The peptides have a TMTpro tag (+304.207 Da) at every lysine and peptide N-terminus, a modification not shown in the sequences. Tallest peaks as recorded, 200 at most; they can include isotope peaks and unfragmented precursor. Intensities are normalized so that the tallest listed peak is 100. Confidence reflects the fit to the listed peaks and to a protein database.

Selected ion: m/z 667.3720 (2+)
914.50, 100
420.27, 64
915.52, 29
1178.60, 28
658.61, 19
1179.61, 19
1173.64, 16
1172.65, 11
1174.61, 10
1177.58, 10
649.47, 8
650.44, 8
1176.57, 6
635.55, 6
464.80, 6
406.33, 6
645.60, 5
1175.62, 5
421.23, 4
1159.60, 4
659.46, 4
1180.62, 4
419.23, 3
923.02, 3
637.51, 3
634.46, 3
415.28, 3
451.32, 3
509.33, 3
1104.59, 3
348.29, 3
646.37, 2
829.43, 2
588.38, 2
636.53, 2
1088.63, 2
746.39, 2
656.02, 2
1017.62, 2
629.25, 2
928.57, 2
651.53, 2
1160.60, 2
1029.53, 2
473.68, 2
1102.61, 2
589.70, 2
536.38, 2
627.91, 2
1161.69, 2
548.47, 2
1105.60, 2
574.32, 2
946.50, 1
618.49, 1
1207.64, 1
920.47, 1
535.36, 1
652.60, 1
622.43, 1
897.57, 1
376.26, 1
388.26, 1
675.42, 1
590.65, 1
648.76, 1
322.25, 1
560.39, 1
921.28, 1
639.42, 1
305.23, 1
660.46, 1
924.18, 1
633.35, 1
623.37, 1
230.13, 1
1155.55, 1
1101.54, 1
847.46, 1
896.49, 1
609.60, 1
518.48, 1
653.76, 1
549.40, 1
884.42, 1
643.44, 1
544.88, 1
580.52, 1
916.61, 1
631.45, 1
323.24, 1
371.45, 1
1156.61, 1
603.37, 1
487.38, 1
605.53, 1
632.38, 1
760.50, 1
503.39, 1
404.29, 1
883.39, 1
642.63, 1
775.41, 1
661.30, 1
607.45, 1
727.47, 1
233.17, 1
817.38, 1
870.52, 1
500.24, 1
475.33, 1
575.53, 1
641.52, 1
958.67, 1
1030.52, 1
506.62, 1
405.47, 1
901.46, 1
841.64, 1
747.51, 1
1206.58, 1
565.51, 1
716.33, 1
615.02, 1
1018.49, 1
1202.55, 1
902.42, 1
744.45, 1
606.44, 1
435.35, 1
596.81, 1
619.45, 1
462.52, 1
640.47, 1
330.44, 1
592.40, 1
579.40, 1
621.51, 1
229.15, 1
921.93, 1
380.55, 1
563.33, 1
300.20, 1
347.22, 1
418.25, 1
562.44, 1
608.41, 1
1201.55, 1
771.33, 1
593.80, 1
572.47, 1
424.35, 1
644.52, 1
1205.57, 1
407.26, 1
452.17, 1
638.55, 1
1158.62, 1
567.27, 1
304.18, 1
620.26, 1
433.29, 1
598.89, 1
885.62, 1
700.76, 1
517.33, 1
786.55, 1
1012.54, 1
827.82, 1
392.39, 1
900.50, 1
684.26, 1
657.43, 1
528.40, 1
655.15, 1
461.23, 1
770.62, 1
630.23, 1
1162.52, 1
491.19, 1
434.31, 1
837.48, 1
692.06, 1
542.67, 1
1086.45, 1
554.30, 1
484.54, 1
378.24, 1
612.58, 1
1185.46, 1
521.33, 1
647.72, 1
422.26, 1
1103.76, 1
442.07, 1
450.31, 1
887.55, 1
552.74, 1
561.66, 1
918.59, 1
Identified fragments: b1 = 420.27 | b1 iso1 = 421.23 | b3 = 588.38 | parent-H2O^2 = 658.61 | y8 = 746.39 | y8 iso1 = 747.51 | b6-H2O = 829.43 | y10 = 914.50 | y10 iso1 = 915.52 | b8 = 1017.62 | b8 iso1 = 1018.49 | b9 = 1088.63 | b10 = 1159.60 | b10 iso1 = 1160.60
Sequence: DPAATSVAAAR
Confidence in the match: 0.99
PTMs: only the fixed ones
Elemental formula: C50[13C]7H97N15[15N]2O19
Intensity explained: 42%
Bonds covered: 5 of 10
From protein: Ubiquitin-conjugating enzyme E2 C (UBE2C, O00762)
Protein's organism: Homo sapiens
Order taken from the database: P2-A3, A4-A8

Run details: Sample species: Homo sapiens. Sample details: strain: HEK293T; material: cultured cells; extract: AHA-labelled newly synthesized proteins, streptavidin enrichment. Enzyme: trypsin. The measurements used Orbitrap Fusion Lumos as the mass spectrometer and CID for fragmentation. Fragments were measured at unit resolution, so match them within 0.5 m/z.